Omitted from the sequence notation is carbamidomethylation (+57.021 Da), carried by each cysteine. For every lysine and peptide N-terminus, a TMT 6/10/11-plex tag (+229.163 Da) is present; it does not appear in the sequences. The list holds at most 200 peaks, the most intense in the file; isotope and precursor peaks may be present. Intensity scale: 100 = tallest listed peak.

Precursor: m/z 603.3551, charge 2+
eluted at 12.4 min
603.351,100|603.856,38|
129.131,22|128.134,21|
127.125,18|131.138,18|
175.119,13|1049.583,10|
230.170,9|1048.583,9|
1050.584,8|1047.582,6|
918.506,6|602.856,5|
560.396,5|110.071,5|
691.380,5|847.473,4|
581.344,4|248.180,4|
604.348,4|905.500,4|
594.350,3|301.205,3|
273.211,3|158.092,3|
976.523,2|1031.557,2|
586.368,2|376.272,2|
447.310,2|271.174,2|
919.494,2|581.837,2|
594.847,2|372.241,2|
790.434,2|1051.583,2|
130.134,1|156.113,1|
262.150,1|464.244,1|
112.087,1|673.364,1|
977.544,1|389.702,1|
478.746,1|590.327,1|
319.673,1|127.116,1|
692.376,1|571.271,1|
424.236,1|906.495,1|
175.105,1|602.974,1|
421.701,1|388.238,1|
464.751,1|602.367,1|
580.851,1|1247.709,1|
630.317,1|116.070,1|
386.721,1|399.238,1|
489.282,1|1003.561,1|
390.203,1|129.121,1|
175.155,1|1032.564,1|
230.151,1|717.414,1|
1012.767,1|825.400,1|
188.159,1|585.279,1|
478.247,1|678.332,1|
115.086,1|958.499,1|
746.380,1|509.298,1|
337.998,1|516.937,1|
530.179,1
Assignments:
m/z 112.087: R-NH3 immonium
m/z 127.125: reporter ion
m/z 128.134: reporter ion
m/z 129.131: reporter ion
m/z 130.134: reporter ion
m/z 131.138: reporter ion
m/z 158.092: y1-NH3+
m/z 175.119: y1+
m/z 230.170: intact tag
m/z 271.174: y2-NH3+
m/z 273.211: a1+
m/z 301.205: b1+
m/z 388.238: b2+
m/z 399.238: y4-NH3+
m/z 489.282: b3+
m/z 590.327: b4+
m/z 594.350: p-H2O++
m/z 594.847: p-H2O++ iso1
m/z 603.351: p++
m/z 603.856: p++ iso1
m/z 673.364: b5-H2O+
m/z 691.380: b5+
m/z 717.414: y7+
m/z 790.434: b6+
m/z 847.473: b7+
m/z 905.500: y9+
m/z 918.506: b8+
What it could be:
- ASTTTVGALR	confident, 99%
Modifications: only the fixed ones
Molecular formula: C48[13C]4H93N14[15N]O17
Error: -1.8 ppm
Bond coverage: 9 of 9
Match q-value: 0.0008
Protein match: Toxic anion resistance protein (D0Y83_15550, A0A222ET88)
Residues: 271-280

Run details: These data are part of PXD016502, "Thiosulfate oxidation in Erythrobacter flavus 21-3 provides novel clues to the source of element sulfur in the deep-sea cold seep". Organism: Qipengyuania flava. The study asks how the cold-seep bacterium Erythrobacter flavus 21-3, which lacks the Sox complex, oxidises thiosulfate and makes zero-valent sulfur. TMT proteomics compared cells grown in 2216E medium with or without 40 mM thiosulfate, harvested at 18 h and 36 h, in three biological replicates. Candidate genes were then tested with knockout mutants. Experimental condition: strain: 21-3; genome: CP032228; material: cells; genotype: wild type; medium: 2216E marine broth in artificial seawater. Protease for the digest: trypsin. Mass spectrometer Q Exactive Plus, fragmentation HCD.